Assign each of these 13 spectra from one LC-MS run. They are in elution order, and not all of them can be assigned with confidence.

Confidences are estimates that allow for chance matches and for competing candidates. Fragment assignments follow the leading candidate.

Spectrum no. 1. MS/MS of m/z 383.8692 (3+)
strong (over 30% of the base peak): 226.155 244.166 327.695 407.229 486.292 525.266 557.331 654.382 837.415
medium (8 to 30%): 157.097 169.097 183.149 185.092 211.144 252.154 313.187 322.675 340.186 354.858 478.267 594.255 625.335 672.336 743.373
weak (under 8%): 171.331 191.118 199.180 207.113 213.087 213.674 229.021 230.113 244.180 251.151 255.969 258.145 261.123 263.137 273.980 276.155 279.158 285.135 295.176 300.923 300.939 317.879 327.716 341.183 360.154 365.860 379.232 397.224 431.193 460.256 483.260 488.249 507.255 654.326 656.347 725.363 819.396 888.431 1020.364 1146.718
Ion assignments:
244.166 y(2) +PK
407.229 y(3) +Y
478.267 y(4) +A
625.335 y(5) +F
837.415 y(7) +PD
483.260 y(8)++ +K
354.858 y(9)+++ +P
185.092 b(2) +SP
313.187 b(3) +K
157.097 b(3)++
525.266 b(5) +PD
263.137 b(5)++
672.336 b(6) +F
743.373 b(7) +A
226.155 y(2)-H2O
460.256 y(4)-H2O
295.176 b(3)-H2O
507.255 b(5)-H2O
654.326 b(6)-H2O
725.363 b(7)-H2O
888.431 b(8)-H2O
341.183 int. KPD
360.154 int. PDF
431.193 int. PDFA
488.249 int. KPDF
594.255 int. PDFAY
Proposed peptide: SPKPDFAYPK (very strong, 99%)
Chemical formula: C55H80N12O15

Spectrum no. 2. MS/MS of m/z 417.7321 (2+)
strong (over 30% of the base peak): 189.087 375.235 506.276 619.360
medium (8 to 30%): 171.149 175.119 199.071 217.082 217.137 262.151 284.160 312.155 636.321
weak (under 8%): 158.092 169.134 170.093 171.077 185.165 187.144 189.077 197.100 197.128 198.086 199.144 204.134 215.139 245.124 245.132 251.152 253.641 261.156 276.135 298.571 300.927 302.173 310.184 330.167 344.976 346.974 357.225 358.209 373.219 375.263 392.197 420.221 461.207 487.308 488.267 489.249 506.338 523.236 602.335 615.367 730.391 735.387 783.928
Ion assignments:
204.134 y(2) +GK
261.156 y(3) +G
392.197 y(4) +M
523.236 y(5) +M
636.321 y(6) +L
735.387 y(7) +V
199.144 b(2) +VV
171.149 a(2)
Proposed peptide: VVLMMGGK (strong, 90%)
Chemical formula: C36H67N9O9S2

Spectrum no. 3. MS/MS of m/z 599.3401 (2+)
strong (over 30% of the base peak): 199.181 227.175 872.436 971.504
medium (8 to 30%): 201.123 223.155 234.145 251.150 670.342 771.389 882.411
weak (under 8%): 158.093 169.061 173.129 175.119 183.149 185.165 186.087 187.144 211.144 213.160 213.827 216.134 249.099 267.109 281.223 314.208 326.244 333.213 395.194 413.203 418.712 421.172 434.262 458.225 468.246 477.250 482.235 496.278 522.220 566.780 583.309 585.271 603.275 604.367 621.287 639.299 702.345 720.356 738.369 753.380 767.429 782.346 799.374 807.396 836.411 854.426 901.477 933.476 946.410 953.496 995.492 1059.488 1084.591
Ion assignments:
234.145 y(2) +SK
333.213 y(3) +V
496.278 y(4) +Y
583.309 y(5) +S
670.342 y(6) +S
771.389 y(7) +T
872.436 y(8) +T
971.504 y(9) +V
1084.591 y(10) +I
227.175 b(2) +LI
326.244 b(3) +V
216.134 y(2)-H2O
753.380 y(7)-H2O
854.426 y(8)-H2O
953.496 y(9)-H2O
477.250 y(9)-H2O++
199.181 a(2)
173.129 int. VT-CO
185.165 int. IV-CO
201.123 int. VT
213.160 int. IV
314.208 int. IVT
Proposed peptide: LIVTTSSYVSK (very strong, 99%)
Chemical formula: C54H92N12O18

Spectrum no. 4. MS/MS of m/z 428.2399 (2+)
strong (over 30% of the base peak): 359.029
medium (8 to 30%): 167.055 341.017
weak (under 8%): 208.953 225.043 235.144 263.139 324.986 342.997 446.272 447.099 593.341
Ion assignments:
446.272 y(4)
593.341 y(5) +F
263.139 b(2) +YV
235.144 a(2)
Proposed peptide: YVFITGR (strong, 90%)
Chemical formula: C41H62N10O10

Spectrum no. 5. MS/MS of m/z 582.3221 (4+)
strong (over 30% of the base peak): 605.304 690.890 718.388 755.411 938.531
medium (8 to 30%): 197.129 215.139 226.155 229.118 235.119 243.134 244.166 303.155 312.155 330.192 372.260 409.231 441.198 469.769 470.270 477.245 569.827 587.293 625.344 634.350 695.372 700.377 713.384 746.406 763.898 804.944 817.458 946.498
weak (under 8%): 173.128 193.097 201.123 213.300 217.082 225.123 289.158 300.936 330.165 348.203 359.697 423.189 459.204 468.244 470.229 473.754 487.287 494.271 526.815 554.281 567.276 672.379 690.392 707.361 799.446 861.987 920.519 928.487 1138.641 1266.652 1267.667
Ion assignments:
244.166 y(2) +PK
372.260 y(3) +K
487.287 y(4) +D
713.384 y(6) +PE
938.531 y(8) +PK
469.769 y(8)++
1138.641 y(10) +SI
569.827 y(10)++
634.350 y(11)++ +E
690.890 y(12)++ +I
755.411 y(13)++ +E
804.944 y(14)++ +V
235.119 b(2) +HP
348.203 b(3) +I
477.245 b(4) +E
605.304 b(5) +Q
303.155 b(5)++
718.388 b(6) +L
359.697 b(6)++
817.458 b(7) +V
409.231 b(7)++
946.498 b(8) +E
473.754 b(8)++
226.155 y(2)-H2O
695.372 y(6)-H2O
920.519 y(8)-H2O
625.344 y(11)-H2O++
746.406 y(13)-H2O++
330.192 b(3)-H2O
587.293 b(5)-H2O
700.377 b(6)-H2O
799.446 b(7)-H2O
928.487 b(8)-H2O
690.392 a(6)
173.128 int. SI-CO
201.123 int. SI
215.139 int. IE-CO
217.082 int. ES
225.123 int. IE-H2O
229.118 int. VE
243.134 int. IE
312.155 int. IES-H2O
330.165 int. IES
468.244 int. PIEQ
567.276 int. PKPED
470.270 y(8)++ isotope
Proposed peptide: HPIEQLVEIESIPKPEDKPK (very strong, 99%)
Chemical formula: C105H172N26O33

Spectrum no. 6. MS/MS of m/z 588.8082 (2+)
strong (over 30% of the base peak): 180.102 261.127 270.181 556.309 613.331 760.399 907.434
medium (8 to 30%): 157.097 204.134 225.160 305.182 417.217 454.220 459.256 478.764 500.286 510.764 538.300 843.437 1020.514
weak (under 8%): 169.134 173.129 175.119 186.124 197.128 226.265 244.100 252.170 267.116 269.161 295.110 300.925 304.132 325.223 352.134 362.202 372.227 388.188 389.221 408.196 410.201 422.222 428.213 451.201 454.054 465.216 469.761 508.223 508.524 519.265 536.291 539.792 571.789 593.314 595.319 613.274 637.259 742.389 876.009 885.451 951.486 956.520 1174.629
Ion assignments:
204.134 y(2) +GK
305.182 y(3) +T
362.202 y(4) +G
459.256 y(5) +P
556.309 y(6) +P
613.331 y(7) +G
760.399 y(8) +F
907.434 y(9) +M[+15.9949]
454.220 y(9)++
1020.514 y(10) +L
510.764 y(10)++
157.097 b(2) +GV
270.181 b(3) +L
417.217 b(4) +M[+15.9949]
186.124 y(2)-H2O
538.300 y(6)-H2O
595.319 y(7)-H2O
742.389 y(8)-H2O
843.437 y(9)-CH4SO
422.222 y(9)-CH4SO++
956.520 y(10)-CH4SO
478.764 y(10)-CH4SO++
252.170 b(3)-H2O
500.286 b(5)-CH4SO
389.221 a(4)
261.127 int. LM[+15.9949]
267.116 int. M[+15.9949]F-CO
295.110 int. M[+15.9949]F
352.134 int. M[+15.9949]FG
408.196 int. LM[+15.9949]F
410.201 int. PPGTG
465.216 int. LM[+15.9949]FG
Proposed peptide: GVLM[+15.9949]FGPPGTGK (very strong, 99%)
Chemical formula: C53H85N13O15S

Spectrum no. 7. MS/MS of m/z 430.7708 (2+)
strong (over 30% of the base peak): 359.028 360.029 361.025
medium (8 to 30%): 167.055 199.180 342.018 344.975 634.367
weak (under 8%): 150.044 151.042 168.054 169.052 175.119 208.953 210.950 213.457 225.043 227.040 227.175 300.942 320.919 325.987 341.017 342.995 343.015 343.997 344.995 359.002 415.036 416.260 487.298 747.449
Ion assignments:
175.119 y(1) +R
416.260 y(3) +LQ
487.298 y(4) +A
634.367 y(5) +F
747.449 y(6) +I
227.175 b(2) +II
199.180 a(2)
Proposed peptide: IIFALQR (very weak, 30%); LLFAIQR (very weak, 30%); LIFAIQR (very weak, 30%)
Leucine and isoleucine cannot be told apart here.

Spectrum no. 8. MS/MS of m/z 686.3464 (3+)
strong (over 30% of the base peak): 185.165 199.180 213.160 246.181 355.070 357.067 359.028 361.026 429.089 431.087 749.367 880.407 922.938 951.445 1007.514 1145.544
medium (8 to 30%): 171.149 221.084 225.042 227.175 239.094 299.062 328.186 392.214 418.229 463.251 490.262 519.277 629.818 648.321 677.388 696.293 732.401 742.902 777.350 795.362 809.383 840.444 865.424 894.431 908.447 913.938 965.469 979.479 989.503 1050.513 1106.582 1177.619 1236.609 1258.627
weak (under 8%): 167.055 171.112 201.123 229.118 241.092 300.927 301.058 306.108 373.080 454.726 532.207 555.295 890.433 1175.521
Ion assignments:
246.181 y(2) +VK
418.229 y(4) +GD
519.277 y(5) +T
648.321 y(6) +E
749.367 y(7) +T
880.407 y(8) +M
951.445 y(9) +A
1050.513 y(10) +V
1236.609 y(12) +SV
865.424 y(16)++
922.938 y(17)++ +D
979.479 y(18)++ +L
213.160 b(2) +VL
328.186 b(3) +D
908.447 b(8)
454.726 b(8)++
1007.514 b(9) +V
1106.582 b(10) +V
1177.619 b(11) +A
913.938 y(17)-H2O++
890.433 b(8)-H2O
989.503 b(9)-H2O
185.165 a(2)
171.112 int. VA
201.123 int. LD-CO
229.118 int. LD
Proposed peptide: VLDLQDHSVVAMTETGDVK (very strong, 99%)
Chemical formula: C87H145N23O32S

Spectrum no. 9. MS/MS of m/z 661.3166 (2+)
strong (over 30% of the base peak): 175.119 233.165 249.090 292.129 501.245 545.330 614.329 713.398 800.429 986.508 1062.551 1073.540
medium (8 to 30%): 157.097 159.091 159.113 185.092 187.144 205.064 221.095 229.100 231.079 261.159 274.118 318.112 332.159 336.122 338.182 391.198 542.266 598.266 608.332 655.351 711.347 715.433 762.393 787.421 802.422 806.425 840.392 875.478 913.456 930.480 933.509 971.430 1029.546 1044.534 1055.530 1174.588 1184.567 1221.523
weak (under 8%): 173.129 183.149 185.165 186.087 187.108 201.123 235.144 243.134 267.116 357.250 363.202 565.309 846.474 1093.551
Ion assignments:
175.119 y(1) +R
338.182 y(2) +Y
501.245 y(3) +Y
614.329 y(4) +I
713.398 y(5) +V
800.429 y(6) +S
986.508 y(7) +W
1073.540 y(8) +S
1174.588 y(9) +T
249.090 b(2) +M[+15.9949]T
336.122 b(3) +S
1055.530 y(8)-H2O
185.092 b(2)-CH4SO
231.079 b(2)-H2O
318.112 b(3)-H2O
221.095 a(2)
274.118 int. SW
159.091 imm. W
Proposed peptide: M[+15.9949]TSWSVIYYR (very strong, 99%)
Chemical formula: C61H88N14O17S
Further peaks fit a co-eluting peptide: VSYMEIYMER/2 at m/z 660.80, with b(2) 187.108, y(4) 598.266, y(5) 711.347, y(6) 840.392, y(7) 971.430, y(9) 1221.523

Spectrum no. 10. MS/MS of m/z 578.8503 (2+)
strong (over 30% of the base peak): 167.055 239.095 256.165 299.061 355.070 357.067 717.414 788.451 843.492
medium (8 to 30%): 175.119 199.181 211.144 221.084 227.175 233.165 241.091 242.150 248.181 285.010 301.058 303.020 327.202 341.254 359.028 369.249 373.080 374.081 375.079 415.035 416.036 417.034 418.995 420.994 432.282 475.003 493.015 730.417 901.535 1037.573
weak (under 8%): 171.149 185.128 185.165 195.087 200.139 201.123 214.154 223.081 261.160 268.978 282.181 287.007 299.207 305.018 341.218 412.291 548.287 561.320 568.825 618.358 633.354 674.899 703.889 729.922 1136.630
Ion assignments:
432.282 y(4)
561.320 y(5) +E
717.414 y(7) +GV
788.451 y(8) +A
901.535 y(9) +L
256.165 b(3) +AAL
369.249 b(4) +L
200.139 y(2)-H2O
201.123 y(2)-NH3
341.254 a(4)
242.150 int. LAG
341.218 int. LAGV
Proposed peptide: AALLAGVETLAK (strong, 90%)
Chemical formula: C52H93N13O16

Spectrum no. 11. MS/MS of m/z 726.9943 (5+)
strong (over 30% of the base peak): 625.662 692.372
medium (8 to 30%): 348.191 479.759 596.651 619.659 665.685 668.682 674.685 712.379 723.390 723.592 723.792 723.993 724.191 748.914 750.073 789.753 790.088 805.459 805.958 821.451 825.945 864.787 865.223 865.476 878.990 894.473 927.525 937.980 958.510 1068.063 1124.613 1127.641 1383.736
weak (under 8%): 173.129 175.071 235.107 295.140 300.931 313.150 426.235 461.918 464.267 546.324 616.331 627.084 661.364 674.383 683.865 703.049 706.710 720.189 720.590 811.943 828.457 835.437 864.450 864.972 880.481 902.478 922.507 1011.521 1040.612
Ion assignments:
546.324 y(5)
674.383 y(6) +Q
821.451 y(7) +F
958.510 y(8) +H
479.759 y(8)++
1383.736 y(12)
692.372 y(12)++
461.918 y(12)+++
748.914 y(13)++ +I
805.459 y(14)++ +L
878.990 y(15)++ +F
922.507 y(16)++ +S
789.753 y(21)+++
835.437 y(22)+++ +H
864.450 y(23)+++ +S
175.071 b(2) +SS
828.457 b(8)
927.525 b(9) +V
464.267 b(9)++
1040.612 b(10) +L
1127.641 b(11) +S
661.364 b(13)++ +HG
825.945 b(16)++ +SLE
894.473 b(17)++ +H
596.651 b(17)+++
625.662 b(18)+++ +S
1011.521 b(19)++ +F
674.685 b(19)+++
1068.063 b(20)++ +L
712.379 b(20)+++
1124.613 b(21)++ +I
750.073 b(21)+++
683.865 y(12)-NH3++
723.390 precursor-H2O^5
723.592 precursor-NH3^5
235.107 int. SF
295.140 int. PTN-H2O
313.150 int. PTN
348.191 int. SFL
426.235 int. IPTN
723.792 precursor-NH3^5 isotope
723.993 precursor-NH3^5 2nd isotope
724.191 precursor-NH3^5 3rd isotope
790.088 y(21)+++ isotope
805.958 y(14)++ isotope
864.787 y(23)+++ isotope
Proposed peptide: SSSSLRPLVLSHGSLEHSFLIPTNIHFQASQIK (very strong, 99%)
Chemical formula: C163H260N46O48

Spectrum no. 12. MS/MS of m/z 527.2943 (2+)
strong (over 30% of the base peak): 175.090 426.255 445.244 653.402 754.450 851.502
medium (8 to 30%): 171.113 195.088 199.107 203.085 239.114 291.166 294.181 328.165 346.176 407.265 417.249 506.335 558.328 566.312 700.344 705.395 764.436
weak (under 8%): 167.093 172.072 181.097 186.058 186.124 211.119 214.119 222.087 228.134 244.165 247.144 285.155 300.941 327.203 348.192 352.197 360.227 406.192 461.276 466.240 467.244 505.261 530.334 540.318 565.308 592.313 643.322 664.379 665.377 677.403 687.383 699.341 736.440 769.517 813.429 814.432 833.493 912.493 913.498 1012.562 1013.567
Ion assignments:
294.181 y(2) +FK
407.265 y(3) +I
506.335 y(4) +V
653.402 y(5) +F
327.203 y(5)++
754.450 y(6) +T
851.502 y(7) +P
426.255 y(7)++
203.085 b(2) +AM
736.440 y(6)-H2O
833.493 y(7)-H2O
417.249 y(7)-H2O++
175.090 a(2)
171.113 int. PT-CO
181.097 int. PT-H2O
199.107 int. PT
247.144 int. FV
328.165 int. PTF-H2O
346.176 int. PTF
348.192 int. TFV
360.227 int. FVI
445.244 int. PTFV
461.276 int. TFVI
558.328 int. PTFVI
705.395 int. PTFVIF
Proposed peptide: AMPTFVIFK (very strong, 99%)
Chemical formula: C52H80N10O11S

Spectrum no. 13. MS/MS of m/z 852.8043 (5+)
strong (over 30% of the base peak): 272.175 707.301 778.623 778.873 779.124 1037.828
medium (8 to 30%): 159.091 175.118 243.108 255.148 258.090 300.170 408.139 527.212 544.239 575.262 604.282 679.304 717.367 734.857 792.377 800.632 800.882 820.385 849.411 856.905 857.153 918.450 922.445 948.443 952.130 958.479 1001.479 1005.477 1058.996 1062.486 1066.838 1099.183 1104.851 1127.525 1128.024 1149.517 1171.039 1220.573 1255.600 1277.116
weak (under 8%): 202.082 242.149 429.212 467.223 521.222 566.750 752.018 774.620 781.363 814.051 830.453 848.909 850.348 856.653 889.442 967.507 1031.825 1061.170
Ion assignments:
175.118 y(1) +R
467.223 y(3) +YE
604.282 y(4) +H
717.367 y(5) +I
830.453 y(6) +I
967.507 y(7) +H
1255.600 y(9) +C[+57.0215]Q
734.857 y(11)++ +NV
792.377 y(12)++ +D
848.909 y(13)++ +L
922.445 y(14)++ +F
1001.479 y(16)++ +SA
1058.996 y(17)++ +D
1127.525 y(18)++ +H
752.018 y(18)+++
1171.039 y(19)++ +S
1220.573 y(20)++ +V
814.051 y(20)+++
1277.116 y(21)++ +I
889.442 y(22)+++ +I
918.450 y(23)+++ +S
952.130 y(24)+++ +T
1005.477 y(25)+++ +C[+57.0215]
1037.828 y(26)+++ +P
1066.838 y(27)+++ +S
1104.851 y(28)+++ +N
300.170 b(2) +WL
429.212 b(3) +E
544.239 b(4) +D
707.301 b(5) +Y
820.385 b(6) +L
948.443 b(7) +Q
1062.486 b(8) +N
1149.517 b(9) +S
272.175 a(2)
679.304 a(5)
202.082 int. NS
242.149 int. LQ
243.108 int. QN
258.090 int. PC[+57.0215]
408.139 int. EDY
521.222 int. LEDY
159.091 imm. W
849.411 y(13)++ isotope
1128.024 y(18)++ isotope
Proposed peptide: WLEDYLQNSPC[+57.0215]TSIIVSHDSAFLDNVC[+57.0215]QHIIHYER (very strong, 99%)
Chemical formula: C188H279N51O59S2

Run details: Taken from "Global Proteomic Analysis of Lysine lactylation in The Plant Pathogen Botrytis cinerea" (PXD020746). Proteome-wide survey of lysine lactylation in the necrotrophic plant pathogen Botrytis cinerea. Mycelial proteins from a pooled set of cultures were digested, lactylated peptides were enriched with a pan anti-lactyllysine antibody and identified by LC-MS/MS; there is no comparison between conditions. Mycelia grown in YEPD, lysed in urea buffer, TCA/acetone precipitated, trypsin digested, high-pH reverse-phase fractionated, anti-lactyllysine immunoaffinity enriched; nanoLC C18 reversed-phase, Q Exactive Orbitrap data-dependent MS/MS. Recorded for this sample: organism: Botrytis cinerea; strain: B05.10; material: mycelium; genotype: wild type; medium: YEPD; extract: anti-lactyllysine enriched tryptic peptides. Enzyme used for proteolysis: trypsin. Instrument used: Q Exactive HF. Fragmentation used: HCD.